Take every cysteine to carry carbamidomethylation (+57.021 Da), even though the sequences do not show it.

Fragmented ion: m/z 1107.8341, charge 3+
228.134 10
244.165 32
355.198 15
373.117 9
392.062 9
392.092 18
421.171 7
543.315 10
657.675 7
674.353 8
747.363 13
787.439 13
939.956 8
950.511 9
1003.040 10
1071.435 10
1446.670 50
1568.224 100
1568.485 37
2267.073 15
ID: LNYEQVICGGTESFYNPCDWTLMGLEPK (good)
Elemental formula: C147H217N35O47S3
Monoisotopic mass: 3320.4828 Da
Explained intensity: 43%
Backbone bonds with an ion: 7 of 27
Neutral mass: 3320.480 Da
What each peak is: 244.17: y2; 543.32: y5; 674.35: y6; 787.44: y7; 1446.67: y12; 228.13: b2; 747.36: b6; 355.20: y3-H2O; 373.12: int PCD; 421.17: int YEQ

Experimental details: The biological source of the sample is Schistosoma mansoni. The sample: material: esophageal fragment; time: adult, 45 days after mouse infection. Proteolysis was carried out with trypsin.